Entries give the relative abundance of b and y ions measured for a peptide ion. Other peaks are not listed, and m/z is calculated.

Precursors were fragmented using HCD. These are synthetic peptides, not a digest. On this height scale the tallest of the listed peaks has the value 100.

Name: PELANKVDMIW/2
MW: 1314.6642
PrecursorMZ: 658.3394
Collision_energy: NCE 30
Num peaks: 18
205.097 76 y1
227.103 100 b2
318.181 26 y2
340.187 37 b3
411.224 16 b4
434.232 23 b8++
499.752 20 b9++
525.267 9 b5
556.294 9 b10++
653.362 15 b6
752.430 10 b7
867.457 20 b8
905.455 20 y7
976.492 11 y8
998.498 63 b9
1089.576 12 y9
1111.582 38 b10
1218.619 7 y10

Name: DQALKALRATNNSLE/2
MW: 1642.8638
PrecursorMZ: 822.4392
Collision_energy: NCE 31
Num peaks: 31
148.060 5 y1
244.093 57 b2
261.145 9 y2
315.130 100 b3
348.177 2 y3
428.214 18 b4
462.219 2 y4
556.309 2 b5
576.262 3 y5
591.833 7 b11++
608.836 8 y11++
627.346 14 b6
648.855 20 b12++
665.378 7 y12++
677.310 1 y6
692.371 50 b13++
700.896 12 y13++
748.913 30 b14++
764.926 22 y14++
896.531 8 b8
904.448 13 y8
967.568 5 b9
1017.532 17 y9
1068.616 5 b10
1088.569 47 y10
1182.659 7 b11
1216.664 34 y11
1296.702 3 b12
1329.749 11 y12
1383.734 4 b13
1400.786 7 y13

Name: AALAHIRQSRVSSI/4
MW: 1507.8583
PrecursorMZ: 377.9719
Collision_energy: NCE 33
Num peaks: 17
110.071 16 imm(H)
132.102 27 y1
143.081 12 b2
219.134 5 y2
256.166 2 b3
394.895 15 y10+++
418.574 7 y11+++
431.256 2 b8++
456.269 2 y12+++
466.767 12 y8++
474.772 2 b9++
523.309 24 y9++
561.336 5 y5
591.839 33 y10++
627.357 100 y11++
683.899 16 y12++
776.426 3 y7